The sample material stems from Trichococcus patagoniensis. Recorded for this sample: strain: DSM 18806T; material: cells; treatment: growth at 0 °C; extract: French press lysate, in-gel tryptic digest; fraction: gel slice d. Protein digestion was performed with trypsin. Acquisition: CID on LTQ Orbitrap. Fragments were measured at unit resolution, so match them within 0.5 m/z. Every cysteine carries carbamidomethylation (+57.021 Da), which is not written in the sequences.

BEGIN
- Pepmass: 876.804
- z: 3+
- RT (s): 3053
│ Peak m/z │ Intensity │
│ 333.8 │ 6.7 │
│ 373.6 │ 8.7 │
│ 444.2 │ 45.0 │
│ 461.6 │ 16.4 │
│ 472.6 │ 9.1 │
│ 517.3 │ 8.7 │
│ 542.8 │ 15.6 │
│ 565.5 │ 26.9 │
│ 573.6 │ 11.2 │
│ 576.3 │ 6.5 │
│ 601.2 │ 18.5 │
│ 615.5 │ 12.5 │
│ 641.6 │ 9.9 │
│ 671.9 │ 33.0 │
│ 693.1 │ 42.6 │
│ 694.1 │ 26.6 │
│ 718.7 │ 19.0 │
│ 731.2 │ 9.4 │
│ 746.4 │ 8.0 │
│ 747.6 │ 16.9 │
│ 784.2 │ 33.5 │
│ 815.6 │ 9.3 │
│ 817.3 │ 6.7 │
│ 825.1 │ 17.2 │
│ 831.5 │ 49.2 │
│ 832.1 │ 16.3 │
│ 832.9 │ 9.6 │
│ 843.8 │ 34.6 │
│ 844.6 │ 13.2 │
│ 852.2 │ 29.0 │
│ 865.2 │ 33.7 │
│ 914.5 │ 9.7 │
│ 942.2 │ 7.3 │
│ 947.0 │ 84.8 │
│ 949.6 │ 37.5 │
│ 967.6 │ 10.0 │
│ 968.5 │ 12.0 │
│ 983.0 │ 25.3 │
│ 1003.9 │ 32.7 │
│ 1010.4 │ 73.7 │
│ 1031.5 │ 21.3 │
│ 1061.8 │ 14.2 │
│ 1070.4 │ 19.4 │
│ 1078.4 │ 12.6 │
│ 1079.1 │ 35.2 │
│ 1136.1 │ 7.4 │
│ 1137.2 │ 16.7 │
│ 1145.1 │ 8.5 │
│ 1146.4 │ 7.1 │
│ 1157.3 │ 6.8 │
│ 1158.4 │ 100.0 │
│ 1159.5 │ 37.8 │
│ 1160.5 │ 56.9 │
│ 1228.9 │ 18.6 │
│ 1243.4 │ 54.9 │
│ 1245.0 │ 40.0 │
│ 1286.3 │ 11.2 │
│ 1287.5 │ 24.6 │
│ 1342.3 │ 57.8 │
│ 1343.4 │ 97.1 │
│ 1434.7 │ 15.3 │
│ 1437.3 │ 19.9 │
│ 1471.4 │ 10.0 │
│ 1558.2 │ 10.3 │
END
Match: VSGLDHGADDYIVKPFAIEELLAR, probability 0.99
PTMs: none; Chemical formula: C119H186N30O37; Monoisotopic mass: 2627.3595 Da; Intensity explained: 43%; Cleavages seen: 14 of 23; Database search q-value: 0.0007; Protein's organism: Trichococcus patagoniensis; Measured neutral mass: 2627.390 Da; Order taken from the database: S2-H6, A8-D9, A17-I18, E20-L21, L22-R24
Peak identities: 601.2 = y5+, 914.5 = y8+, 1158.4 = y10+, 693.1 = y12++, 831.5 = y14++, 1010.4 = y18++, 843.8 = y23+++, 333.8 = b7++, 852.2 = b9+, 565.5 = b11++, 1243.4 = b12+, 1342.3 = b13+, 671.9 = b13++, 784.2 = b15++, 949.6 = b18++, 1136.1 = b21++, 1079.1 = y19++ or b20++, 1159.5 = y10+ 13C